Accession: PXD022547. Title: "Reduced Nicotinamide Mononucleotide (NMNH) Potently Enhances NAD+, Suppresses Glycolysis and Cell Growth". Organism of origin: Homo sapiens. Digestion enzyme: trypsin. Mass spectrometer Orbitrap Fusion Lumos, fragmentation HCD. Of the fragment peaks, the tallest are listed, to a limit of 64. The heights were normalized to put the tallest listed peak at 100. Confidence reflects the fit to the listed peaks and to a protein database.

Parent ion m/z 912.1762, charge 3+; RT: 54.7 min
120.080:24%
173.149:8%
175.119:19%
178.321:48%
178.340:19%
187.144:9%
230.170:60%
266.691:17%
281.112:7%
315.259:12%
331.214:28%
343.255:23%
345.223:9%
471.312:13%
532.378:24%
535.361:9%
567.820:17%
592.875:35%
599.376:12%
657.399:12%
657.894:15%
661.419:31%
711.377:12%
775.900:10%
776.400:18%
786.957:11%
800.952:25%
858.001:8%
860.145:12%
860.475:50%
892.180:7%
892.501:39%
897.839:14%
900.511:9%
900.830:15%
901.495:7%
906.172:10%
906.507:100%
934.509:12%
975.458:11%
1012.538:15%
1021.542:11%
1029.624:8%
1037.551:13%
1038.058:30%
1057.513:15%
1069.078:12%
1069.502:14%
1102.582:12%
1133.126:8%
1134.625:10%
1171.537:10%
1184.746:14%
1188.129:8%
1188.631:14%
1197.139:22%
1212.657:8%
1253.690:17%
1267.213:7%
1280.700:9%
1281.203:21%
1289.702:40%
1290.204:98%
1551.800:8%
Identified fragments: y(1) = 175.119, cleaved tag = 230.170, y(2)^2 = 266.691, a(1) = 315.259, y(3)^2 = 331.214, b(1) = 343.255, b(2) = 471.312, y(2) = 532.378, b(5)^2 = 535.361, y(8)^2 = 567.820, b(6)^2 = 592.875, b(3) = 599.376, b(7)^2 = 657.399, y(3) = 661.419, y(11)^2 = 711.377, y(12)^2 = 775.900, y(12)^2+i = 776.400, b(10)^2 = 800.952, b(12)-NH3^2 = 892.501, parent-H2O^3 = 906.172, parent-NH3^3 = 906.507, y(6) = 934.509, y(7) = 1021.542, b(15)^2 = 1037.551, b(15)^2+i = 1038.058, y(8) = 1134.625, b(6) = 1184.746, y(17)-NH3^2 = 1188.129, y(17)-NH3^2+i = 1188.631, b(17)^2 = 1280.700, b(17)^2+i = 1281.203
Top candidate: (tmt)-LQQLK(tmt)DETGELSSADEK(tmt)R [confident, 99%]
Precursor mass error: -1.8 ppm
Matched intensity: 54%
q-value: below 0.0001
Species: Homo sapiens
Observed mass: 2733.507 Da